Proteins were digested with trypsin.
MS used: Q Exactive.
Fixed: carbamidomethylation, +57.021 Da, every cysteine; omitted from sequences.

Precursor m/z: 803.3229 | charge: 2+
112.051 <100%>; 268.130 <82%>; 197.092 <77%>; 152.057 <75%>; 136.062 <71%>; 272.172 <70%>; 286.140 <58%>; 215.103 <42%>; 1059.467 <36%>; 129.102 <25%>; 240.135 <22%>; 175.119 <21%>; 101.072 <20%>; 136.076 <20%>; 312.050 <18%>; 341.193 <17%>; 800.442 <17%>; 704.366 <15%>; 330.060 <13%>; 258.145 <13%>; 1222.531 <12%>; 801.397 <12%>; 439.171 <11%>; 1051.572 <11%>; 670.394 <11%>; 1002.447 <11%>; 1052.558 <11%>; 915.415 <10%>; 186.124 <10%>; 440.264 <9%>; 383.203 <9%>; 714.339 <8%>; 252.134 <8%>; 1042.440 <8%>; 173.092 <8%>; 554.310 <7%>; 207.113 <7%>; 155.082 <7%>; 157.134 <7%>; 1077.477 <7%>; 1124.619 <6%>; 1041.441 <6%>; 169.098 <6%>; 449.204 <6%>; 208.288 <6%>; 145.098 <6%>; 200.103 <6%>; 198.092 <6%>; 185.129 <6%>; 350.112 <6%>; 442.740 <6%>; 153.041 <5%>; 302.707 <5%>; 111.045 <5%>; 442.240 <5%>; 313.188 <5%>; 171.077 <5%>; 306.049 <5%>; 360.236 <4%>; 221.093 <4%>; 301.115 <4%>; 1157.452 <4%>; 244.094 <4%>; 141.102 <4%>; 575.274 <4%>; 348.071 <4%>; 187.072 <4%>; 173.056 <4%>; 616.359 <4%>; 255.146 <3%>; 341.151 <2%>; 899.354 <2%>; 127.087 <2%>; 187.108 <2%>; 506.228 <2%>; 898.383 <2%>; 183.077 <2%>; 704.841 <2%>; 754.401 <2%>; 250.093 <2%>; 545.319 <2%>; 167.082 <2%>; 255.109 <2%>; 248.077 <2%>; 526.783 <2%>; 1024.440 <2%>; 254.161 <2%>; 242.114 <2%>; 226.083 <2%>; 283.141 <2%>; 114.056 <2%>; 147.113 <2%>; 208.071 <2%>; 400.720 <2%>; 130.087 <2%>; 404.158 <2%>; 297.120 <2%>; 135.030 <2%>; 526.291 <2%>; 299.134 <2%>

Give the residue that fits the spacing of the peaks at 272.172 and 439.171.
A difference of 166.999 is observed; it matches serine (S) with phosphorylation, residue mass 166.998.

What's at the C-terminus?
Arginine, symbol R.

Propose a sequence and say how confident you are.
[Acetyl]-ATAYGSNSCNVS[Phospho]PR
Probability: 99%
Alternatives: none close

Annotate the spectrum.
114.056 = b1, 136.076 = Imm-Y, 145.098 = int. TA-CO, 155.082 = int. TA-H2O, 173.092 = int. TA, 175.119 = y1, 187.108 = a2, 197.092 = b2-H2O, 215.103 = b2, 221.093 = int. YG, 254.161 = y2-H2O, 255.146 = y2-NH3, 258.145 = a3, 268.130 = b3-H2O, 272.172 = y2, 286.140 = b3, 341.193 = y3-H3PO4, 439.171 = y3, 440.264 = y4-H3PO4, 449.204 = b4, 506.228 = b5, 554.310 = y5-H3PO4, 714.339 = y6-H3PO4, 899.354 = y7, 915.415 = y8-H3PO4, 1002.447 = y9-H3PO4, 1059.467 = y10-H3PO4, 1157.452 = y10, 1222.531 = y11-H3PO4

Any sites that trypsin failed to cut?
Missed sites: 0.

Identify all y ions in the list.
y1, y2, y3, y7 and y10.

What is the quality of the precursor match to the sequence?
Computed m/z 803.3218, giving +1.4 ppm error.